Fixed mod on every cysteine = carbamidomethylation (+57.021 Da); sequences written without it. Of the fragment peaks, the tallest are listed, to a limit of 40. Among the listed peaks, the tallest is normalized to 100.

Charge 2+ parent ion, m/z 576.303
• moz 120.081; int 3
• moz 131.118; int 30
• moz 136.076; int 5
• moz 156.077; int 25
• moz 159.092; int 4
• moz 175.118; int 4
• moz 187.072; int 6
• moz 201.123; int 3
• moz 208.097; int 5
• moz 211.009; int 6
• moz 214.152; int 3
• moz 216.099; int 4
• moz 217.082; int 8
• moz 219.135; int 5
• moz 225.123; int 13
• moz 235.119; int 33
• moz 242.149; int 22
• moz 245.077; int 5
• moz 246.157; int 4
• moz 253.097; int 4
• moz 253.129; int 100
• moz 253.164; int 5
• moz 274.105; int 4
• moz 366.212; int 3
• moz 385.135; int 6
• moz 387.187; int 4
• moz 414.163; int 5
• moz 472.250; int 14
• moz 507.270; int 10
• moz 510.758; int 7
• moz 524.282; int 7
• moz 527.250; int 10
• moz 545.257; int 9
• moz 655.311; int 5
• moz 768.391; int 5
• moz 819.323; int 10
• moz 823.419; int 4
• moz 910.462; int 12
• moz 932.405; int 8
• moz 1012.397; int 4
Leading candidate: IQSGELSAIPH, probability 99%
Elemental formula: C50H82N14O17; Theoretical neutral mass: 1150.5982 Da; Matched intensity: 60%; Cleavages seen: 5 of 10; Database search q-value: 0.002; From protein: D-tagatose-1,6-bisphosphate aldolase subunit GatZ (gatZ, Q8X7H4); Protein positions: 390-400; Precursor neutral mass: 1150.591 Da; Cleavage: one end was not made by the enzyme
Matched peaks: 156.077 -> y1+; 253.129 -> y2+; 366.212 -> y3+; 524.282 -> y5+; 910.462 -> y9+; 242.149 -> b2+; 235.119 -> y2-H2O+; 510.758 -> y10-H2O++; 225.123 -> b2-NH3+; 768.391 -> b8-H2O+; 214.152 -> a2+; 187.072 -> internal-GE; 201.123 -> internal-LS; 216.099 -> internal-QS; 274.105 -> internal-SGE; 387.187 -> internal-SGEL

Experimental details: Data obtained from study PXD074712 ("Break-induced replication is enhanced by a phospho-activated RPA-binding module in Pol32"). The study's record names Escherichia coli and Saccharomyces cerevisiae. The sample: material: recombinant Trx-Pol32 RBM (aa 248-264) fusion protein expressed in E. coli; treatment: in vitro kinase reaction with TAP-tagged Cka2. Proteolysis: trypsin. How were the spectra acquired? On Orbitrap Exploris 480, using HCD.